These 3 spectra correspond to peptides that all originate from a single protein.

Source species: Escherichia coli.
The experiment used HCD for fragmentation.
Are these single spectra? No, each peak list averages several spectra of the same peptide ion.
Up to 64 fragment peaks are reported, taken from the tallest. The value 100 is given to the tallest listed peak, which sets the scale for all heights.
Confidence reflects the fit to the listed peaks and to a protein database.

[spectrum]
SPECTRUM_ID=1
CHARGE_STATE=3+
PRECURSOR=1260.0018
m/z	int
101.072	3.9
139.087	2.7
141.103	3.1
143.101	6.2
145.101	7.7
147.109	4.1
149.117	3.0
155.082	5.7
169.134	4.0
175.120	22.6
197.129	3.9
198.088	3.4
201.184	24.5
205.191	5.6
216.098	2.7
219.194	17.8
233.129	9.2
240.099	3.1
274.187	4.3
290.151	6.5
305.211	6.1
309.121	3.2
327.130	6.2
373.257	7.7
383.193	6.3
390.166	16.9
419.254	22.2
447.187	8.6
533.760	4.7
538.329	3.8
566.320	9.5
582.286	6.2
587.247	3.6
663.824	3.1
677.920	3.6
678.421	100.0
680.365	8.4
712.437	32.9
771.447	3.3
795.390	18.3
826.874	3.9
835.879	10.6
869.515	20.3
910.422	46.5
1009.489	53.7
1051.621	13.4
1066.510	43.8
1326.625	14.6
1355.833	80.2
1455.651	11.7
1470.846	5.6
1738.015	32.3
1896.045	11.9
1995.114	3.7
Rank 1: [iTRAQ8plex]-NFNDDVGPYEQSLVGTPVADPNK[iTRAQ8plex]PLEVVR
Est. probability: 99%
Close rivals: none
Marked peaks: {"y9(2+)": 678.421, "y9": 1355.833, "b6": 1009.489, "b5": 910.422, "b7": 1066.510, "y6": 712.437, "y13": 1738.015, "y1": 175.120, "b1": 419.254, "y13(2+)": 869.515, "b4": 795.390, "internal-PYE": 390.166, "b9": 1326.625, "y15": 1896.045, "b10": 1455.651, "b2": 566.320, "internal-GPYE": 447.187, "b3": 680.365, "y3": 373.257, "internal-PVAD": 383.193, "internal-DPN": 327.130, "intact tag": 305.211, "internal-GP": 155.082, "y10": 1470.846, "y2": 274.187, "internal-PV-CO": 169.134, "internal-PV": 197.129, "immonium Q": 101.072, "a2": 538.329, "y16": 1995.114, "internal-QS-H2O": 198.088, "y11(2+)": 771.447, "internal-QS": 216.098}

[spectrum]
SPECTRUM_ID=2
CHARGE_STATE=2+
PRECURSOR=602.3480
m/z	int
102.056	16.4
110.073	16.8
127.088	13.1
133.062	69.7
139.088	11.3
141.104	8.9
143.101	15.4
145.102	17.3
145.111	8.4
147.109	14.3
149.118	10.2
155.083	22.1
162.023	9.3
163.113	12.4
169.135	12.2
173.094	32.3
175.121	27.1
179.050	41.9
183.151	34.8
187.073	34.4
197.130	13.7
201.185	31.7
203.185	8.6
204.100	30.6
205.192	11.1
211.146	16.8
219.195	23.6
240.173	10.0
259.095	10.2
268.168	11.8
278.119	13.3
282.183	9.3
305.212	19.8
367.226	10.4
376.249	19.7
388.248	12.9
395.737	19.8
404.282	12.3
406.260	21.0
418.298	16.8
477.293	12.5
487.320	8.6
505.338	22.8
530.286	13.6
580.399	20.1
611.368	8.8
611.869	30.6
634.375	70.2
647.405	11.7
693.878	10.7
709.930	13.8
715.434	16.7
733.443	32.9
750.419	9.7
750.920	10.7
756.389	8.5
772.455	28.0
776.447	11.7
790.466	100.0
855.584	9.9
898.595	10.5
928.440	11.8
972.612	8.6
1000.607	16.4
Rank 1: [iTRAQ8plex]-TVEVGPLAN
Est. probability: 99%
Close rivals: none
Marked peaks: {"b5": 790.466, "b3": 634.375, "y1": 133.062, "y2-NH3": 187.073, "b4": 733.443, "y2": 204.100, "b5-H2O": 772.455, "b2": 505.338, "b1": 406.260, "intact tag": 305.212, "b4-H2O": 715.434, "b7": 1000.607, "immonium E": 102.056, "internal-GPL": 268.168, "internal-PLA": 282.183, "b2-H2O": 487.320, "a7": 972.612}

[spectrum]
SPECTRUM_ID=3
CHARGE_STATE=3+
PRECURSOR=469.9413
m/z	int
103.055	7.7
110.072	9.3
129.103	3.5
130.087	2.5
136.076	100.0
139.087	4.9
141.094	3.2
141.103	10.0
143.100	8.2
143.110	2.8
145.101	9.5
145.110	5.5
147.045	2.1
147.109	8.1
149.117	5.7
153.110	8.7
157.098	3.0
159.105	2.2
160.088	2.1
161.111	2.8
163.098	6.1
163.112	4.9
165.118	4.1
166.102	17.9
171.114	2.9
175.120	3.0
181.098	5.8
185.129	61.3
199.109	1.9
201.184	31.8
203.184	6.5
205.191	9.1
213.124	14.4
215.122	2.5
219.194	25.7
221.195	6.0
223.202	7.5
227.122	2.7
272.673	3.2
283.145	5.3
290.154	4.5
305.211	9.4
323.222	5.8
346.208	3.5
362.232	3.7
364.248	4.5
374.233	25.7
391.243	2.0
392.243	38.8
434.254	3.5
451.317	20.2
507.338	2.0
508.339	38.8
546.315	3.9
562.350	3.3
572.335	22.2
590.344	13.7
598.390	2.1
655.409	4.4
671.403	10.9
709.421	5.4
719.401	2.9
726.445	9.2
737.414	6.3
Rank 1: [iTRAQ8plex]-SPTFYGK[iTRAQ8plex]
Est. probability: 99%
Close rivals: none
Marked peaks: {"immonium Y": 136.076, "b1": 392.243, "y2": 508.339, "b3-H2O": 572.335, "y1": 451.317, "b3": 590.344, "y3": 671.403, "intact tag": 305.211, "b4": 737.414, "a4": 709.421, "a1": 364.248, "a3": 562.350, "b4-H2O": 719.401}

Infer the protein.
Hydrogenase-2 large chain (hybC, P0ACE0).

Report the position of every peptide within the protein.
SPTFYGK (367-373), TVEVGPLAN (374-382), NFNDDVGPYEQSLVGTPVADPNKPLEVVR (510-538).

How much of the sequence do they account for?
8%, that is 45 of 567 residues.